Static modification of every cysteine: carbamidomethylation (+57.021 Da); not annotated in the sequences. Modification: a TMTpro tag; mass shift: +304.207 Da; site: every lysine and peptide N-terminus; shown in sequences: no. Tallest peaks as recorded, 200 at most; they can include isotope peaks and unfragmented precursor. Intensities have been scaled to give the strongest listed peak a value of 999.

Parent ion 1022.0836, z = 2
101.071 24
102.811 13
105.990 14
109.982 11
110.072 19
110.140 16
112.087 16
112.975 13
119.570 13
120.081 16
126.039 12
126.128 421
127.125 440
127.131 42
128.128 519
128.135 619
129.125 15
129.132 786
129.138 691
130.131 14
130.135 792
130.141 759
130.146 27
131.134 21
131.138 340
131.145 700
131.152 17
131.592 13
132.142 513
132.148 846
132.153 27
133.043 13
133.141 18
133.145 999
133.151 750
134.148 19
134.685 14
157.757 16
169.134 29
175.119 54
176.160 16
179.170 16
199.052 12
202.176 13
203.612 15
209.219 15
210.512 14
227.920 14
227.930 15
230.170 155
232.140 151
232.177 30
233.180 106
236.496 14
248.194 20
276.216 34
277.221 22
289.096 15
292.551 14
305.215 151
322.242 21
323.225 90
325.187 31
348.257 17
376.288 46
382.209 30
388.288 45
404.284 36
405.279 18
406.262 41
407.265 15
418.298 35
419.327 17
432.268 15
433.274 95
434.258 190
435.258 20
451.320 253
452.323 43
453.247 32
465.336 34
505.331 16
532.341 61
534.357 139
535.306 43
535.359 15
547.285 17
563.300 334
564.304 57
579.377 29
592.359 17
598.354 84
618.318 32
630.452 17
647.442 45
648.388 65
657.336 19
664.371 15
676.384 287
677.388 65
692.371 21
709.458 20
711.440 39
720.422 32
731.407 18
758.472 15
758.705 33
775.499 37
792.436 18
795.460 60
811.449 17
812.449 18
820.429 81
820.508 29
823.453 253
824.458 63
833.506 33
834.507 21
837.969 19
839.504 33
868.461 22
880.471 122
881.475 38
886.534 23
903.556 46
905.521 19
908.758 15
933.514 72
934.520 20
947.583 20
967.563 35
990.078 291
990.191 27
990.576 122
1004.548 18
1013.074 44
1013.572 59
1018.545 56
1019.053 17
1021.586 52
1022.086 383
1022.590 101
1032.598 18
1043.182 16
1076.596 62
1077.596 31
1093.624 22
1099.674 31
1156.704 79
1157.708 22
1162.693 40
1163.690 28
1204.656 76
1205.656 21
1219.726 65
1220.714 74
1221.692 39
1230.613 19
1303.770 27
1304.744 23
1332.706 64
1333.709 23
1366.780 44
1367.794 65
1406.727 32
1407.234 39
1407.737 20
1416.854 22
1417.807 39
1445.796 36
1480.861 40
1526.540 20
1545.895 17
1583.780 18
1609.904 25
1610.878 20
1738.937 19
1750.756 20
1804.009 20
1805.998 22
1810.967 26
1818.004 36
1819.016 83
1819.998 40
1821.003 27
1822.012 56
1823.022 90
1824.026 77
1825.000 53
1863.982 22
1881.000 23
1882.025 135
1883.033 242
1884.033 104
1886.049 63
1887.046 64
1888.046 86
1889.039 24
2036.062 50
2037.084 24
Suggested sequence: EEIFGPVQQIM[Oxidation]K
Confidence: probable, 90%
Modified residues: oxidation on M11; Formula: C80[13C]14H153N17[15N]4O26S; Calculated mass: 2042.1367 Da; Precursor mass error: +7.8 ppm; Explained intensity: 73%; Cleavages seen: 10 of 11; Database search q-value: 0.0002; Species: Homo sapiens; Precursor neutral mass: 2042.153 Da
Peaks accounted for:
451.320: y1
598.354: y2
711.440: y3
839.504: y4
967.563: y5
1220.714: y8
1480.861: y10
1609.904: y11
434.258: b1
563.300: b2
676.384: b3
823.453: b4
880.471: b5
1076.596: b7
1204.656: b8
1332.706: b9
1445.796: b10
534.357: y2-CH4SO
647.442: y3-CH4SO
775.499: y4-CH4SO
903.556: y5-CH4SO
1099.674: y7-CH4SO
1156.704: y8-CH4SO
1303.770: y9-CH4SO
1416.854: y10-CH4SO
1545.895: y11-CH4SO
406.262: a1
535.306: a2
648.388: a3
795.460: a4
1417.807: a10
990.078: p-CH4SO^2
1013.074: p-H2O^2
325.187: int PVQ
382.209: int GPVQ
453.247: int PVQQ
101.071: imm Q
120.081: imm F
305.215: tag ion
126.128: reporter
127.125: reporter
127.131: reporter
128.128: reporter
128.135: reporter
129.125: reporter
129.132: reporter
129.138: reporter
130.131: reporter
130.135: reporter
130.141: reporter
130.146: reporter
131.134: reporter
131.138: reporter
131.145: reporter
132.142: reporter
132.148: reporter
132.153: reporter
133.141: reporter
133.145: reporter
133.151: reporter
134.148: reporter
407.265: a1+i
435.258: b1+i
452.323: y1+i
535.359: y2-CH4SO+i
564.304: b2+i
677.388: b3+i
824.458: b4+i
881.475: b5+i
990.576: p-CH4SO^2+i
1013.572: p-H2O^2+i
1077.596: b7+i
1157.708: y8-CH4SO+i
1205.656: b8+i
1333.709: b9+i

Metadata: Experimental condition: organism: Homo sapiens; influenza A virus; strain: A549; material: cells; fraction: F14. Cleaved with trypsin. Fragmentation used: HCD.